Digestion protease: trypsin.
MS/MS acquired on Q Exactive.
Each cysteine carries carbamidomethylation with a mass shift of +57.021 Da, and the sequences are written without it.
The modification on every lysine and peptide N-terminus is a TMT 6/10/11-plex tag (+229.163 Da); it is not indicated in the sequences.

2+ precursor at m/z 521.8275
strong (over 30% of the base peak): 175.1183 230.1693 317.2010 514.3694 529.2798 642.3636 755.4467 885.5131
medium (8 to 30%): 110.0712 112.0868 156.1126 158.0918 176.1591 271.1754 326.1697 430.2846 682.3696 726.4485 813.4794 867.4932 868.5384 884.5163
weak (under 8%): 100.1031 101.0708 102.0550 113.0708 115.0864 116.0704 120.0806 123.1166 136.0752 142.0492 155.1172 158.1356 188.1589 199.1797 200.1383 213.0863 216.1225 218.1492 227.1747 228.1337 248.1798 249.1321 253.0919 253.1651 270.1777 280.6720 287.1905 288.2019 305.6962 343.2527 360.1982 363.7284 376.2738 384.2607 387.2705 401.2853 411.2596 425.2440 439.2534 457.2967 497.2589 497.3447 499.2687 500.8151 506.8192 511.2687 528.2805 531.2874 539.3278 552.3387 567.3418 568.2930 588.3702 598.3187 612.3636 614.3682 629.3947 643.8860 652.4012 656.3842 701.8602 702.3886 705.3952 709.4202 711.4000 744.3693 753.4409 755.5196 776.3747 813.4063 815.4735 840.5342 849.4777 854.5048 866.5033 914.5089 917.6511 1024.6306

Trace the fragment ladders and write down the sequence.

Neutral mass 1041.640 Da (precursor m/z 521.8275, 2+).

In the y series, reading runs from the C-terminus and begins at water plus a proton (19.018):
y1 175.1183: +156.1005 = R
y2 288.2019: +113.0836 = L/I
y3 401.2853: +113.0834 = L/I
y4 514.3694: +113.0841 = L/I
y5 629.3947: +115.0253 = D
y6 726.4485: +97.0538 = P
From the last y ion to the whole peptide (MH+): 316.20 = S with the terminal +229.16

Reading the b ions from the N-terminus, with a proton (1.007) as the start:
b1 317.2010: +316.1937 = S with the terminal +229.16
b3 529.2798: +212.0788 = possibly D + P
b4 642.3636: +113.0838 = L/I
b5 755.4467: +113.0831 = L/I
b6 868.5384: +113.0917 = L/I
From: last b ion; to: whole peptide (MH+ - H2O); difference: 156.10 = R

Answer: the peptide is SPDLLLR, with calculated mass 1041.639 Da. The ladders do not distinguish L from I.

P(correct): 0.90
Close rivals: SPDLILR - 0.10
Explained peaks (first sequence): immonium R-NH3 = 112.0868 | y1-NH3 = 158.0918 | y1 = 175.1183 | internal LL-CO = 199.1797 | internal PD = 213.0863 | internal LL = 227.1747 | intact tag = 230.1693 | y2-NH3 = 271.1754 | y2 = 288.2019 | b1 = 317.2010 | internal PDL = 326.1697 | y6 2+ = 363.7284 | y3-NH3 = 384.2607 | y3 = 401.2853 | internal PDLL = 439.2534 | y4-NH3 = 497.3447 | b3-H2O = 511.2687 | y4 = 514.3694 | b3 = 529.2798 | internal PDLLL = 552.3387 | y5-NH3 = 612.3636 | a4 = 614.3682 | y5 = 629.3947 | b4 = 642.3636 | y6-NH3 = 709.4202 | y6 = 726.4485 | b5 = 755.4467 | a6 = 840.5342 | b6 = 868.5384